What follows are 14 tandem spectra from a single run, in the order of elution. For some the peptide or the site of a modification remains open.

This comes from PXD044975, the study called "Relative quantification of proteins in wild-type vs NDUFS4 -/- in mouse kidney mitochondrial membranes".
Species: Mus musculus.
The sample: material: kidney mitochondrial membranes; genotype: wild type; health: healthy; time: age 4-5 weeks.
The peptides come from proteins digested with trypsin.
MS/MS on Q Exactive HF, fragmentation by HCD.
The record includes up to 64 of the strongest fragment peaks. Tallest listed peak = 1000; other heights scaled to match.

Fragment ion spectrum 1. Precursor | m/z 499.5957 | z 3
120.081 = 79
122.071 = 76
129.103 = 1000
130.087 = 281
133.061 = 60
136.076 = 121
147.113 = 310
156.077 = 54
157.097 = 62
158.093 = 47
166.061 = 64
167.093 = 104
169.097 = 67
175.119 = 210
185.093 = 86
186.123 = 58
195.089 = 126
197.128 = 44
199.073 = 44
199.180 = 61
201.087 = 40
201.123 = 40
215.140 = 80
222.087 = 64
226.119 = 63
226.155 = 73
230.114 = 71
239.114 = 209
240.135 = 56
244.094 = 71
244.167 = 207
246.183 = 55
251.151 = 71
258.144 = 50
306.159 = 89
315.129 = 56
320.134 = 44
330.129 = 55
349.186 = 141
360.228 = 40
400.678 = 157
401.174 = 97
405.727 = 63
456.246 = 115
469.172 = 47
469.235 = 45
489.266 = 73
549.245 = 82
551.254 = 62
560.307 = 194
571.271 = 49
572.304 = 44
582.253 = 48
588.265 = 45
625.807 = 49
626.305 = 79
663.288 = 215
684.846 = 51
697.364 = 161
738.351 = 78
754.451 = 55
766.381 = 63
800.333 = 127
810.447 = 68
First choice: KTQN[Deamidated]DVLHAENVK - fairly confident; alternatively KTQ[Deamidated]NDVLHAENVK - doubtful
Localization is not certain.
Peak identities (top candidate):
129.103  y1-H2O
147.113  y1
130.087  y1-NH3
560.307  y5
697.364  y6
349.186  y6^2+
626.305  b11^2+
489.266  y4
810.447  y7
405.727  y7^2+
315.129  int AEN
246.183  y2
330.129  int N[Deamidated]DV
684.846  y12^2+
625.807  y11-NH3^2+
588.265  b5
469.235  b8^2+
360.228  y3

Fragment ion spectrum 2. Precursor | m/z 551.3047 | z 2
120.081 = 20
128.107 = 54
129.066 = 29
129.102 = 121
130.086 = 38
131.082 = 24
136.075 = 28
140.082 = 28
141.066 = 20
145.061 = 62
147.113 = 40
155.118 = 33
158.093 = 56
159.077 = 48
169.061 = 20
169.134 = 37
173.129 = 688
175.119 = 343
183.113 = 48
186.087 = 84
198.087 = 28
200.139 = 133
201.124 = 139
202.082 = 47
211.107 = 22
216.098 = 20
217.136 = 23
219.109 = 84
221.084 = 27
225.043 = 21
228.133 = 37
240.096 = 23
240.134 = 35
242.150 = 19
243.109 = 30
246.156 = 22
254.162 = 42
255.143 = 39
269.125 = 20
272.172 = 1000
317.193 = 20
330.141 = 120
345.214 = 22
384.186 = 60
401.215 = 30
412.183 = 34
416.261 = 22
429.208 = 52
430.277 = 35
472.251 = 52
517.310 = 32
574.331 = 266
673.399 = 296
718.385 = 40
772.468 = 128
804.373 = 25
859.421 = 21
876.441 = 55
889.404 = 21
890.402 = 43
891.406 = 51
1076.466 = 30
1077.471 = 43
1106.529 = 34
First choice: GAGVSGVPSSRK - tentative
Peak identities:
673.399  y6
574.331  y5
129.102  y1-H2O
186.087  b3
158.093  a3
429.208  b6
147.113  y1
130.086  y1-NH3
401.215  a6
129.066  b2

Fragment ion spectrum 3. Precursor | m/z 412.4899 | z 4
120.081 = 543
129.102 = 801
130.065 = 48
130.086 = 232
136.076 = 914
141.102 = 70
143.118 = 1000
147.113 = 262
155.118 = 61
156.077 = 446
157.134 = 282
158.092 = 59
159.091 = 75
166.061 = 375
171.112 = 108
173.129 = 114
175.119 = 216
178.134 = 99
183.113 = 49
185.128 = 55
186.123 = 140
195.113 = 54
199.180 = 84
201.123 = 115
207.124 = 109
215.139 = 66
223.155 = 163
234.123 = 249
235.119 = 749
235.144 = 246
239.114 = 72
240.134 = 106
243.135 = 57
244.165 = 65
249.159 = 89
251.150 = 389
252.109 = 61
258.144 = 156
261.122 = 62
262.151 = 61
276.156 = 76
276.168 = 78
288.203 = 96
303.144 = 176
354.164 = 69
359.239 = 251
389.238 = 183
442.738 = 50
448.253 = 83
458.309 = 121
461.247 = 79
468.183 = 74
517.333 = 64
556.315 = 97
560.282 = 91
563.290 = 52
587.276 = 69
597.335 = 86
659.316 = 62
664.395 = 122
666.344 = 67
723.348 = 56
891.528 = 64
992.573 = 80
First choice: GLIHPHTGAVFKLEK - confident
Peak identities:
143.118  a2
129.102  y1-H2O
120.081  F immonium
147.113  y1
130.086  y1-NH3
389.238  y3
258.144  y2-H2O
664.395  y5
171.112  b2
556.315  y10-H2O^2+
992.573  y9
276.156  y2
517.333  y4
891.528  y8
563.290  int PHTGAV
442.738  b9^2+

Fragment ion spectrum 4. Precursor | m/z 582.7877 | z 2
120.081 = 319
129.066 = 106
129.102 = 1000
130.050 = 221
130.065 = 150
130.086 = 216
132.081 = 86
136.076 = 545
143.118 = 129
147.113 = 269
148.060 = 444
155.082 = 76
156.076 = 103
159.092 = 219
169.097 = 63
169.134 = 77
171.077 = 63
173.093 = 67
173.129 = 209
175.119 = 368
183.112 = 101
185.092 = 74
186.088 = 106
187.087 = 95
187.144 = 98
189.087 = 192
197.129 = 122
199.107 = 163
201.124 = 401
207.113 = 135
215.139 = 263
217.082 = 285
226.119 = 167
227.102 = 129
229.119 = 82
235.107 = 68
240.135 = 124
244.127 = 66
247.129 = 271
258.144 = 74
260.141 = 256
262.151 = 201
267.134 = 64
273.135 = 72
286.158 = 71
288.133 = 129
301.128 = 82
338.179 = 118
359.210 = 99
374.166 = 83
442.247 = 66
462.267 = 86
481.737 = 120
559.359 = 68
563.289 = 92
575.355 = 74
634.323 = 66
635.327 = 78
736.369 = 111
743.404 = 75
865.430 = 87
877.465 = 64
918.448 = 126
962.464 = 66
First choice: MKVWTSGQVE - tentative
Peak identities:
148.060  y1
247.129  y2
260.141  b2
130.050  y1-H2O
159.092  W immonium
918.448  b8
359.210  b3
229.119  y2-H2O

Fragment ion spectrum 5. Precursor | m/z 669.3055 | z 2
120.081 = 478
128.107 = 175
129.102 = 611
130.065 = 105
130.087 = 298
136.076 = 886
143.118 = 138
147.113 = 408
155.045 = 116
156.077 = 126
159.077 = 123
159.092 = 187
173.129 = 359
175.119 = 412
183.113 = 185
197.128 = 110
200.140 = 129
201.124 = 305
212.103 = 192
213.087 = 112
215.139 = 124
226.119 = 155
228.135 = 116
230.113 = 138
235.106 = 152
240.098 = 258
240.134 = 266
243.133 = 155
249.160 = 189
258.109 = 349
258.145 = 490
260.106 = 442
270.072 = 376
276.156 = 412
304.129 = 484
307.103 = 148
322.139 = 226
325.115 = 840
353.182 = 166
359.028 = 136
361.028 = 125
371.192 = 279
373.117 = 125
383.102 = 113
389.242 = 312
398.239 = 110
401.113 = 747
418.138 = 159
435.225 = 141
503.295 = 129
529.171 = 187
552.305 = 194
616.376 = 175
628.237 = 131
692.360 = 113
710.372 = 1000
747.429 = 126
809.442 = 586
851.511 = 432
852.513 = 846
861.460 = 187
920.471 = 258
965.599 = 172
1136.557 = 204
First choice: GN[Ammonia-loss]DMQVGTYIEK - leaning
Peak identities:
710.372  y6
136.076  Y immonium
401.113  b4
129.102  y1-H2O
809.442  y7
258.145  y2-H2O
304.129  int GTY-H2O
276.156  y2
147.113  y1
270.072  b3
389.242  y3
130.087  y1-NH3
920.471  y8-NH3
322.139  int GTY
552.305  y4
529.171  b5
435.225  int GTYI
628.237  b6
373.117  a4
155.045  b2
383.102  b4-H2O
692.360  y6-H2O

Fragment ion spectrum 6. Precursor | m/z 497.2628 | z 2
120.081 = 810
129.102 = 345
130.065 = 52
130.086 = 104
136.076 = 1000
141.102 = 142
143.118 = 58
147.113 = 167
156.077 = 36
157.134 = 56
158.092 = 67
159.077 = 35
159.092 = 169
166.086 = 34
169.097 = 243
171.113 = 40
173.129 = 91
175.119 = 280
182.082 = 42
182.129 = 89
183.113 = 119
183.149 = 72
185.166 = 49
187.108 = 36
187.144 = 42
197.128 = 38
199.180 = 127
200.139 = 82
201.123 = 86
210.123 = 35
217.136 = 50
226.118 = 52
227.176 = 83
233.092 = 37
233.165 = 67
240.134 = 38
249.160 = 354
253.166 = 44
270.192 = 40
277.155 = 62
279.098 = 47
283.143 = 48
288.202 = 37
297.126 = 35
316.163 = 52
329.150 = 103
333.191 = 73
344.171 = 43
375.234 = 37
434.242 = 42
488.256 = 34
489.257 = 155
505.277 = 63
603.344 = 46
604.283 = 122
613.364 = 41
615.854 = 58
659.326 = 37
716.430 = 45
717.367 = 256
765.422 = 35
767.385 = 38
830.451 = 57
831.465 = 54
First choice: YLIDQWR - confident
Peak identities:
136.076  Y immonium
249.160  a2
175.119  y1
717.367  y5
159.092  W immonium
489.257  y3
604.283  y4
158.092  y1-NH3
277.155  b2
830.451  y6
344.171  y2-NH3
488.256  parent-H2O^2+

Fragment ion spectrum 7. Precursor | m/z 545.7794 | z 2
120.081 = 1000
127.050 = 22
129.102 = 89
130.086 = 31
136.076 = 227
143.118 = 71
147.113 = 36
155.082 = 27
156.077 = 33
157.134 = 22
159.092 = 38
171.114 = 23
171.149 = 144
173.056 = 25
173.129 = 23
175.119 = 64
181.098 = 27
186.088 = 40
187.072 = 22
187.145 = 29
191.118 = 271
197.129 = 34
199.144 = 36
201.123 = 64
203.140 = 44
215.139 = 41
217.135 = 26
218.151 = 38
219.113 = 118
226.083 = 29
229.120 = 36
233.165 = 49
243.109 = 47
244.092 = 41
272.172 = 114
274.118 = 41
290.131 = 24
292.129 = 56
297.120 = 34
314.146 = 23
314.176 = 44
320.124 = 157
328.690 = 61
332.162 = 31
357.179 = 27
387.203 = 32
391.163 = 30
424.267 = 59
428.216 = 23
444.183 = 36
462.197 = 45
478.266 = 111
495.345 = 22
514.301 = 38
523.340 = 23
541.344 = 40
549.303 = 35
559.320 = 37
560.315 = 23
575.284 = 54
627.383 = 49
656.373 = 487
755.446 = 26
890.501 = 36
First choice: AFAGDIANQLA - tentative
Peak identities:
120.081  F immonium
191.118  a2
219.113  b2
575.284  b6
462.197  b5
314.176  y3-NH3
203.140  y2
244.092  int AGD
444.183  b5-H2O
391.163  int FAGD
357.179  int AGDI
314.146  int ANQ
428.216  y4-NH3

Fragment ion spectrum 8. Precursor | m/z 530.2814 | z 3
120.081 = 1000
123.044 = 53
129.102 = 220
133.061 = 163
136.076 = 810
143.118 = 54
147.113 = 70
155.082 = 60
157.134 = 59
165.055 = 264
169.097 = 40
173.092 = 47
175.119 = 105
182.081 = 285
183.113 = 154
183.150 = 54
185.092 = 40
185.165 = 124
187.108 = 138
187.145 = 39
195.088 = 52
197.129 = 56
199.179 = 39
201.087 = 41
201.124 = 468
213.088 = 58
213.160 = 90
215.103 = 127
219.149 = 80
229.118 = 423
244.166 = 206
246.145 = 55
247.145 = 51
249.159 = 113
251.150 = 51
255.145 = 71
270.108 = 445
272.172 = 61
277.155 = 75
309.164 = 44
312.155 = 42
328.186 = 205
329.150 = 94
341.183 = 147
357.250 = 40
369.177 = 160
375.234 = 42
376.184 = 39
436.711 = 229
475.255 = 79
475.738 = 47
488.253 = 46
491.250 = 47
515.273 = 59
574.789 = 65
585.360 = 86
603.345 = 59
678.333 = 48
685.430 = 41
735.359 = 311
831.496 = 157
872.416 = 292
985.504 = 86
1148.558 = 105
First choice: IDVIYLHGYGWPR - confident
Peak identities:
136.076  Y immonium
201.124  a2
229.118  b2
735.359  y6
872.416  y7
436.711  y7^2+
328.186  b3
175.119  y1
1148.558  y9
985.504  y8
255.145  y2-NH3
574.789  y9^2+
272.172  y2
515.273  y4
678.333  y5
491.250  int DVIY

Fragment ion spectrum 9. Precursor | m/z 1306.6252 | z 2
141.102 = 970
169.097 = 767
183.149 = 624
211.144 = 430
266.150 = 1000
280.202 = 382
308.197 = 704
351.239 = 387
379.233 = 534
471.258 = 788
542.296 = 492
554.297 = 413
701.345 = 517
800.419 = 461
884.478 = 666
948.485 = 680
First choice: APPIYTEVLEYDDGTPATM[Oxidation]SQVAK - tentative
Peak identities:
266.150  b3
141.102  a2
471.258  int PPIY
169.097  b2
308.197  int PPI
948.485  y9
884.478  y9-CH4SO
183.149  int PI-CO
379.233  b4
542.296  b5
211.144  int PI
351.239  a4

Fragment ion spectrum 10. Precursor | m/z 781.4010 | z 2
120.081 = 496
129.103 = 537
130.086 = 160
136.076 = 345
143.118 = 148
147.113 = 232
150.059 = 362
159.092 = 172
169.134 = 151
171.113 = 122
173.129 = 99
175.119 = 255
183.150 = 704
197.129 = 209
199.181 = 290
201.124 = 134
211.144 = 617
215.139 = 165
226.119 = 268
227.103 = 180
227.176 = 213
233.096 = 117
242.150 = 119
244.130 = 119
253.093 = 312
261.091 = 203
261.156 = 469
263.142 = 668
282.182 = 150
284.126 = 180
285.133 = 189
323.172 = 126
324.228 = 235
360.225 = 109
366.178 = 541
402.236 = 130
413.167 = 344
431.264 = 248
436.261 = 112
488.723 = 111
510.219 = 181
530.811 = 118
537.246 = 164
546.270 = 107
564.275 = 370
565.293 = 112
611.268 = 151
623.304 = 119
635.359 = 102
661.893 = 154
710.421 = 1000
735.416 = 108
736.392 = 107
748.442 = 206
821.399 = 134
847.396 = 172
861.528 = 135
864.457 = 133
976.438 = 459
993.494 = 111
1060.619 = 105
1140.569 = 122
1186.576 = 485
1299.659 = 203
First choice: DHLPTPGEEPLILM - confident
Peak identities:
263.142  y2
366.178  b3
1186.576  b11
976.438  b9
564.275  b5
150.059  y1
413.167  int PGEE
253.093  b2
324.228  int PLI
1299.659  b12
510.219  int PGEEP
284.126  int PGE
847.396  b8
537.246  b10^2+
611.268  int PTPGEE
623.304  int PGEEPL
488.723  b9^2+
546.270  b5-H2O

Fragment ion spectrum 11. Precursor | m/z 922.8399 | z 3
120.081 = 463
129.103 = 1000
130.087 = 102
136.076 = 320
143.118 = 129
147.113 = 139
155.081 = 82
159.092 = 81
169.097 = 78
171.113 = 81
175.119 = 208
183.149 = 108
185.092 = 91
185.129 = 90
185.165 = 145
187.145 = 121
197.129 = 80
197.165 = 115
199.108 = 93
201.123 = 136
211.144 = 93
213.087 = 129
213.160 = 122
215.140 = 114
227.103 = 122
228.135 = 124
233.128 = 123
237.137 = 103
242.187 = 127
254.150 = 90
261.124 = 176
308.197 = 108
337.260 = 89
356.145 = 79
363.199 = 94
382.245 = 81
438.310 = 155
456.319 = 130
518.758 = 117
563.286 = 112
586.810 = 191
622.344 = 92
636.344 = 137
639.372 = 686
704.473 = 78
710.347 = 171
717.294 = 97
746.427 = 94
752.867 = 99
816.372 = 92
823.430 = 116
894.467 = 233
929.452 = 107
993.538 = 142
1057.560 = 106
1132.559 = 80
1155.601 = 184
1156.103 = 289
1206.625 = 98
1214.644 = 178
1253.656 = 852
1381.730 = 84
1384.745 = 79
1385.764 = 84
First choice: KLLTPGFHYDVLKPYVAIFAESTR at M+1 - confident
Peak identities:
1253.656  y11
120.081  F immonium
136.076  Y immonium
1156.103  y20^2+ M+1
894.467  y8
175.119  y1
586.810  b10^2+
1155.601  y20^2+
710.347  y6
438.310  b4-H2O
993.538  y9
636.344  b11^2+
456.319  b4
242.187  b2
823.430  y7
363.199  y3
337.260  b3-H2O

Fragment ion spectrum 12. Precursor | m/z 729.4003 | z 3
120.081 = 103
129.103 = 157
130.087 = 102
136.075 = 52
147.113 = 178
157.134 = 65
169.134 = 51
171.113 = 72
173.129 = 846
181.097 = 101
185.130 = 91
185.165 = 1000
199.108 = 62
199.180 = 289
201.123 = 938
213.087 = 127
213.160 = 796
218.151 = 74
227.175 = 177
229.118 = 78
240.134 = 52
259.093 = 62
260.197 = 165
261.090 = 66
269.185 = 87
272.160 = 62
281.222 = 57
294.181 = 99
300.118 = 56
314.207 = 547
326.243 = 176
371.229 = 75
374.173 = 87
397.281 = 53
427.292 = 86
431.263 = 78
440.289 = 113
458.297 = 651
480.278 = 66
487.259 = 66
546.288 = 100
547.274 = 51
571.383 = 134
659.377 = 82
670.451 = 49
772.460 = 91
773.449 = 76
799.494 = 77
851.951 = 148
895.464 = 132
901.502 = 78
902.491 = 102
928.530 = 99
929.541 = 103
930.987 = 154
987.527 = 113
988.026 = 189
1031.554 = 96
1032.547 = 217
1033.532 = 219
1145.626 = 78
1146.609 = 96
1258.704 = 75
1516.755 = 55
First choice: VLLASPDLQEAVEEVLPTLK + a sodium ion in place of a proton (+21.982 Da) (site open) - fairly confident
Peak identities:
185.165  a2
213.160  b2
458.297  y4
988.026  y18^2+ M+1
147.113  y1
326.243  b3
260.197  y2
129.103  y1-H2O
930.987  y17^2+
851.951  y15^2+
571.383  y5
895.464  y16^2+
987.527  y18^2+
440.289  y4-H2O
929.541  y8 M+1
130.087  y1-NH3
928.530  y8
799.494  y7
272.160  int LAS
300.118  int SPD
1516.755  b14
397.281  b4
670.451  y6

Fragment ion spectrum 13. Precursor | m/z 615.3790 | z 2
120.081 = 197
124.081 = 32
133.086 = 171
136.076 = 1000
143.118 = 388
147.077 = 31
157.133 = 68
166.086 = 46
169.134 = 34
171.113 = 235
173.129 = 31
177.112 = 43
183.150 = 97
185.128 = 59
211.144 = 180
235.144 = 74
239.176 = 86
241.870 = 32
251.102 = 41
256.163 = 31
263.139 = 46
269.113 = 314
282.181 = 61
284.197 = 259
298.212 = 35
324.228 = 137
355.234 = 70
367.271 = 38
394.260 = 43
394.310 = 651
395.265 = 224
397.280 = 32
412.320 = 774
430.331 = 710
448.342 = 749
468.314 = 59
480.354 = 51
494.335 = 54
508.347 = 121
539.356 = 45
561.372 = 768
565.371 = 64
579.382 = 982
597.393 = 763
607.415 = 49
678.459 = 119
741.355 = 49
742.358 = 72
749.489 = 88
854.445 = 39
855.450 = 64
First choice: AVLAPLIALVYS - fairly confident
Peak identities:
136.076  Y immonium
143.118  a2
269.113  y2
284.197  b3
171.113  b2
395.265  int LAPL
324.228  int PLI
508.347  int PLIAL
678.459  b7
749.489  b8
355.234  b4
565.371  b6
282.181  int LAP
607.415  int PLIALV
251.102  y2-H2O
298.212  int LIA
397.280  int IALV

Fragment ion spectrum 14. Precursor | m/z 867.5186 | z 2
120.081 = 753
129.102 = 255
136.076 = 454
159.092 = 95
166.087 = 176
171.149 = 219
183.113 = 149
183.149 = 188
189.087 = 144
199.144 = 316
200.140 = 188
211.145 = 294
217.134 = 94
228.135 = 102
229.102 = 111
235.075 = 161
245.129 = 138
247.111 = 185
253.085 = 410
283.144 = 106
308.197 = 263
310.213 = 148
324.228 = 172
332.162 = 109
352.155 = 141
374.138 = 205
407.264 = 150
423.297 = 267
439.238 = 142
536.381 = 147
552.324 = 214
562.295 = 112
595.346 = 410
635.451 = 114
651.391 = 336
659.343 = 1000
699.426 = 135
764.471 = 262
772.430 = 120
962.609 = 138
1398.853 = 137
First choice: VVLPMPILVLPPIVM[Oxidation]S - fairly confident
Peak identities:
659.343  y6
595.346  y6-CH4SO
253.085  y2
651.391  int PMPILV
199.144  b2
423.297  int PILV
308.197  int LPP
171.149  a2
552.324  int PMPIL
324.228  int PIL
235.075  y2-H2O
407.264  int VLPP
310.213  int VLP
536.381  int PILVL
189.087  y2-CH4SO
439.238  int LPMP
352.155  y3
962.609  b9
772.430  y7
562.295  y5